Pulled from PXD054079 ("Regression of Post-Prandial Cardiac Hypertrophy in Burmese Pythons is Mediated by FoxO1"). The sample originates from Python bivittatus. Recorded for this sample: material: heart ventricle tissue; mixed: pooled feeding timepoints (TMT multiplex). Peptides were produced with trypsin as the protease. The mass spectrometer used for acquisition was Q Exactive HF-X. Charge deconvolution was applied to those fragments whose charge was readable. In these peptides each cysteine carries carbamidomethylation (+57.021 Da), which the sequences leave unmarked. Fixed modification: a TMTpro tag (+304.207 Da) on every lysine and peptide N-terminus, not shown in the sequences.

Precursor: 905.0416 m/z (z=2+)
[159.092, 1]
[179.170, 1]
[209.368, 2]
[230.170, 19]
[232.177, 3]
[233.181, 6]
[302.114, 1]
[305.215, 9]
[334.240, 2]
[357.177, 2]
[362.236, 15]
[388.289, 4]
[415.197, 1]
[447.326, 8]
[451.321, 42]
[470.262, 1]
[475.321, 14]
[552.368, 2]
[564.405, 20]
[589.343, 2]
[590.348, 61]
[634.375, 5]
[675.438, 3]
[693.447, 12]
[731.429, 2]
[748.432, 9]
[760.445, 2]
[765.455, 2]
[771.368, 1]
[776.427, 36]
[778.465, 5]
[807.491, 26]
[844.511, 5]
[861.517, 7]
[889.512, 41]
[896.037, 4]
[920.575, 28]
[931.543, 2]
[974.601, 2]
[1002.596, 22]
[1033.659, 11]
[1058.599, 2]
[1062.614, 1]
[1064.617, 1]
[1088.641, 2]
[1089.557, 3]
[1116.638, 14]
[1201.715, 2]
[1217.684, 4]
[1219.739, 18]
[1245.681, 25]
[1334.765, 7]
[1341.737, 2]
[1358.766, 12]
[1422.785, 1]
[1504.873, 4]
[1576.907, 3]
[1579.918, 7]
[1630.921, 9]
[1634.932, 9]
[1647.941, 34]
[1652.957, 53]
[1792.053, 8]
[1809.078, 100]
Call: GIDWILNEIK (99%)
Modifications: only the fixed ones; Formula: C72[13C]14H139N15[15N]4O22; Calculated mass: 1808.0693 Da; Precursor mass error: -0.4 ppm; Matched intensity: 74%; Source protein: NADH dehydrogenase [ubiquinone] flavoprotein 1, mitochondrial (NDUFV1, A0A9F2WE51); Precursor neutral mass: 1808.069 Da
Fragment ions:
[159.092, 1] "imm(W)"
[179.170, 1] "none"
[209.368, 2] "none"
[230.170, 19] "none"
[232.177, 3] "none"
[233.181, 6] "none"
[302.114, 1] "internal DW"
[305.215, 9] "whole tag"
[334.240, 2] "a1"
[357.177, 2] "internal LNE"
[362.236, 15] "b1"
[388.289, 4] "none"
[415.197, 1] "internal IDW"
[447.326, 8] "a2"
[451.321, 42] "y1"
[470.262, 1] "internal ILNE"
[475.321, 14] "b2"
[552.368, 2] "none"
[564.405, 20] "y2"
[589.343, 2] "none"
[590.348, 61] "b3"
[634.375, 5] "none"
[675.438, 3] "y3-H2O"
[693.447, 12] "y3"
[731.429, 2] "none"
[748.432, 9] "a4"
[760.445, 2] "none"
[765.455, 2] "none"
[771.368, 1] "none"
[776.427, 36] "b4"
[778.465, 5] "none"
[807.491, 26] "y4"
[844.511, 5] "none"
[861.517, 7] "a5"
[889.512, 41] "b5"
[896.037, 4] "prec-H2O^2"
[920.575, 28] "y5"
[931.543, 2] "none"
[974.601, 2] "a6"
[1002.596, 22] "b6"
[1033.659, 11] "y6"
[1058.599, 2] "none"
[1062.614, 1] "none"
[1064.617, 1] "none"
[1088.641, 2] "a7"
[1089.557, 3] "none"
[1116.638, 14] "b7"
[1201.715, 2] "none"
[1217.684, 4] "a8"
[1219.739, 18] "y7"
[1245.681, 25] "b8"
[1334.765, 7] "y8"
[1341.737, 2] "b9-NH3"
[1358.766, 12] "b9"
[1422.785, 1] "none"
[1504.873, 4] "none"
[1576.907, 3] "none"
[1579.918, 7] "none"
[1630.921, 9] "none"
[1634.932, 9] "none"
[1647.941, 34] "none"
[1652.957, 53] "none"
[1792.053, 8] "none"
[1809.078, 100] "prec"